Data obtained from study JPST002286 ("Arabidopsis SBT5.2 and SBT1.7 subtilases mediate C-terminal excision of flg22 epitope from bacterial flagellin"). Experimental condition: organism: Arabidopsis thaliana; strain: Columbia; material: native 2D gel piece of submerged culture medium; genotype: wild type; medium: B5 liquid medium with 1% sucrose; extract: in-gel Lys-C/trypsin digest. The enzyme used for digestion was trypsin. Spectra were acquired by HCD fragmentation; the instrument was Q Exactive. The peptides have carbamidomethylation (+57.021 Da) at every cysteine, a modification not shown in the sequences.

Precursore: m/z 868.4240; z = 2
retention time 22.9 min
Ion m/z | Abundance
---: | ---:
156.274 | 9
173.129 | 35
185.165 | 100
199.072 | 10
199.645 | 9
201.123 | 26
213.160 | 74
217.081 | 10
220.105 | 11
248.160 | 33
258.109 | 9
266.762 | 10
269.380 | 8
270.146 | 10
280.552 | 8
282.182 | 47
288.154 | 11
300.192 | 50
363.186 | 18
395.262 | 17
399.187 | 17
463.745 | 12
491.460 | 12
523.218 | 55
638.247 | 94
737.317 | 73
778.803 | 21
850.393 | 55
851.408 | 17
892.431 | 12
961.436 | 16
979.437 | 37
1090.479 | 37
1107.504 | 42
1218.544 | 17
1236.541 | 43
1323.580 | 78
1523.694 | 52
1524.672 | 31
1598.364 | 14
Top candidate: LVSLSEQELVDCDTK
Certainty: near certain, 99%
PTMs: only the fixed ones | Molecular formula: C72H122N18O29S | Bonds covered: 12 of 14 | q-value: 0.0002 | Order not shown by the fragments: L1-V2, T14-K15
Fragment matches: 185.165 -> a2; 638.247 -> y5; 1323.580 -> y11; 213.160 -> b2; 737.317 -> y6; 850.393 -> y7; 523.218 -> y4; 1523.694 -> y13; 300.192 -> b3; 282.182 -> b3-H2O; 1236.541 -> y10; 1107.504 -> y9; 1090.479 -> y9-NH3; 979.437 -> y8; 173.129 -> SL-CO internal; 248.160 -> y2; 201.123 -> SL internal; 363.186 -> y3; 1218.544 -> y10-H2O; 395.262 -> b4-H2O; 961.436 -> y8-H2O; 288.154 -> SLS internal; 199.072 -> SE-H2O internal; 217.081 -> SE internal; 270.146 -> SLS-H2O internal; 258.109 -> EQ internal